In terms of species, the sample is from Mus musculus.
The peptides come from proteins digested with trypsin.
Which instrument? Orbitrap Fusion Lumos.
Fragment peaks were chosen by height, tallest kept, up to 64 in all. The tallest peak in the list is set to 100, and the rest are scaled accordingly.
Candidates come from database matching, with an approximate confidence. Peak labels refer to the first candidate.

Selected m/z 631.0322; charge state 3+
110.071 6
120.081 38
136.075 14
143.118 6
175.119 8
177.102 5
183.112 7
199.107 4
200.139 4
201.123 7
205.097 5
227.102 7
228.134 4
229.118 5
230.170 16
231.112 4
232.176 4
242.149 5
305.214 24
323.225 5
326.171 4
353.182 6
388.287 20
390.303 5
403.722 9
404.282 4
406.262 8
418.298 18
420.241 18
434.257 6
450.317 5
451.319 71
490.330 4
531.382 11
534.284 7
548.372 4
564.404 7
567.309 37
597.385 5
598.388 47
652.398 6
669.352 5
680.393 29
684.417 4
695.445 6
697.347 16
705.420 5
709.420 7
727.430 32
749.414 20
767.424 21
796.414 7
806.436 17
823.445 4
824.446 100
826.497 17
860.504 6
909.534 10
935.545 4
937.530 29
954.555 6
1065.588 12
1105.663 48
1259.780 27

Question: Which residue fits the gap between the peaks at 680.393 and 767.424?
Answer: Measured gap 87.031 versus residue mass 87.032: a match to serine (S).

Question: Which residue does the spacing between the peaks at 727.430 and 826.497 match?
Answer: Observed difference: 99.067. Matching residue: valine (V). Residue mass: 99.068.

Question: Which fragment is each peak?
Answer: 451.319 (y1 +K(tmtpro)), 598.388 (y2 +F), 727.430 (y3 +E), 826.497 (y4 +V), 954.555 (y5 +Q), 420.241 (b1 +(tmtpro)-D), 567.309 (b2 +F), 680.393 (b3 +L), 767.424 (b4 +S), 824.446 (b5 +G), 937.530 (b6 +I), 1065.588 (b7 +Q), 709.420 (y3-18), 749.414 (b4-18), 806.436 (b5-18), 652.398 (a3), 909.534 (a6), 183.112 (int LS-18), 200.139 (int QV-28), 201.123 (int LS), 228.134 (int QV), 229.118 (int VE), 242.149 (int IQ), 120.081 (imm(F)), 305.214 (whole tag)

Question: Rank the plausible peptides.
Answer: (tmtpro)-DFLSGIQVEFK(tmtpro) - firm, 99%

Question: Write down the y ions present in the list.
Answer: y1, y2, y3, y4 and y5.